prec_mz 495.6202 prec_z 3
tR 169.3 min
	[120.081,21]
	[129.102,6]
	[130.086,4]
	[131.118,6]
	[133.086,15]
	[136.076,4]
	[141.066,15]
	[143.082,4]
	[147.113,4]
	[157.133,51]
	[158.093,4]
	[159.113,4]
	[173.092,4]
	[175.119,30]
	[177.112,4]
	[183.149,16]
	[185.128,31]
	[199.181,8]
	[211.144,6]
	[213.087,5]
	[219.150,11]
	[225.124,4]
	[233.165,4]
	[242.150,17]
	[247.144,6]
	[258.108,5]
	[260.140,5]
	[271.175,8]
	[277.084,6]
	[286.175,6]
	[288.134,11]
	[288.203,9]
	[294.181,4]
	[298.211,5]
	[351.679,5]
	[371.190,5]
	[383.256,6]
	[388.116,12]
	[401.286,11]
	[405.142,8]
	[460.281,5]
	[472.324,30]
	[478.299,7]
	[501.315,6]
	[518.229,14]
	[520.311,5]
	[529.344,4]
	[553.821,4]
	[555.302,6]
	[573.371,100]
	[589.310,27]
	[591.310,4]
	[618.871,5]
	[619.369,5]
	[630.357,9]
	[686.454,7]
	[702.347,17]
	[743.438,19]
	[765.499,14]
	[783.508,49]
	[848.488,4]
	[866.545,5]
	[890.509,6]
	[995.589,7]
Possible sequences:
1) ALLQEM[Oxidation]PLTALLR	0.99
Elemental formula: C66H117N17O19S | Theoretical neutral mass: 1483.8432 Da | Error: -3.0 ppm | Matched intensity: 63% | Organism: Homo sapiens | Observed mass: 1483.839 Da | Stretches of unproven order: A1-L2, Q4-M6
Marked peaks: 157.133 = a2 | 158.093 = y1-NH3 | 173.092 = int TA | 175.119 = y1 | 183.149 = int PL-CO | 185.128 = b2 | 211.144 = int PL | 242.150 = int LQ | 258.108 = int QE | 271.175 = y2-NH3 | 277.084 = int EM[Oxidation] | 286.175 = int LTA | 288.203 = y2 | 298.211 = b3 | 371.190 = int LQE | 383.256 = y7-H2O++ | 401.286 = y3 | 405.142 = int QEM[Oxidation] | 472.324 = y4 | 518.229 = int LQEM[Oxidation] | 573.371 = y5 | 686.454 = y6 | 702.347 = b6 | 765.499 = y7-H2O | 783.508 = y7 | 848.488 = b8-CH4SO | 866.545 = y8-CH4SO | 995.589 = y9-CH4SO

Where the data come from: Organism: Homo sapiens. The protease here was trypsin. Tandem mass spectra were obtained by HCD.